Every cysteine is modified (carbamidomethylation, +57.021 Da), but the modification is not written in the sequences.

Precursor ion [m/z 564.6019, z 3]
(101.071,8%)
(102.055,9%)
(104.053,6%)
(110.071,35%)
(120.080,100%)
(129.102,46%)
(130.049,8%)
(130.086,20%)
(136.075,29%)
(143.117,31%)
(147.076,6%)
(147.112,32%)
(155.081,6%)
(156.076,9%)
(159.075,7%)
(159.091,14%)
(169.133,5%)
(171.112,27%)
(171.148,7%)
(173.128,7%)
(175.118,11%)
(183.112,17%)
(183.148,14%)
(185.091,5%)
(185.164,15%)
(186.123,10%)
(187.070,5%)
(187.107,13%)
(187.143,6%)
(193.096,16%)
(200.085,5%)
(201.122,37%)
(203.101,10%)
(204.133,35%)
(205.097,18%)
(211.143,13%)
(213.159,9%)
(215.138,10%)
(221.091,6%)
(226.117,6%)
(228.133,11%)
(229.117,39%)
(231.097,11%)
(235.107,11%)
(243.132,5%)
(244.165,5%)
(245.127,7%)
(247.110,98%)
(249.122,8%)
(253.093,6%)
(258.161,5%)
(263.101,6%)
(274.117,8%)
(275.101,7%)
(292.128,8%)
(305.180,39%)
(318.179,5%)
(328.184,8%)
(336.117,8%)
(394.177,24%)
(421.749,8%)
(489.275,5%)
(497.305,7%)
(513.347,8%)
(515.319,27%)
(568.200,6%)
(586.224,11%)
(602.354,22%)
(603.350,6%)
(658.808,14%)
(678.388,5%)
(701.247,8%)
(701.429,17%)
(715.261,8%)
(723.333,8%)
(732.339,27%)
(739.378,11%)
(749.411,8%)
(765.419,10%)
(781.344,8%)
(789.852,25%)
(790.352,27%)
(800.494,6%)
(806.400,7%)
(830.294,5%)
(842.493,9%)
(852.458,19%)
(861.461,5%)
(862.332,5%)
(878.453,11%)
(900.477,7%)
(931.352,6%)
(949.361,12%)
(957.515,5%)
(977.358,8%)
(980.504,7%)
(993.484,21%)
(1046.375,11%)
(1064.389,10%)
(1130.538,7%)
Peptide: IDFGEHDEFSPLTGK 0.99
Elemental formula: C76H110N18O26
Calculated monoisotopic mass: 1690.7839 Da
Explained intensity: 44%
Cleavages seen: 12 of 14
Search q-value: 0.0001
Observed mass: 1690.784 Da
Specificity: one end was not made by the enzyme
Ions assigned: immonium F (120.080), y1-H2O (129.102), b2 (229.117), y3 (305.180), a2 (201.122), immonium H (110.071), y2 (204.133), y1 (147.112), y14^2+ isotope (790.352), y5 (515.319), y13^2+ (732.339), y14^2+ (789.852), y6 (602.354), y9 (993.484), y1-NH3 (130.086), y12^2+ (658.808), y2-NH3 (187.107), y8 (878.453), y2-H2O (186.123), immonium E (102.055), y14-NH3^2+ (781.344), y7 (749.411), y13-H2O^2+ (723.333), y10 (1130.538), y5-H2O (497.305), y5^2+ (258.161)

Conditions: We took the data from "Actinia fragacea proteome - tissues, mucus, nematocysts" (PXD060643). The sample was sourced from Actinia fragacea. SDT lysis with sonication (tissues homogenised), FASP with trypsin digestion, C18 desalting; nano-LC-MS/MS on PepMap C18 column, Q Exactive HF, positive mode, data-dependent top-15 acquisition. Digested with trypsin. Instrument: Q Exactive HF (fragmentation by HCD).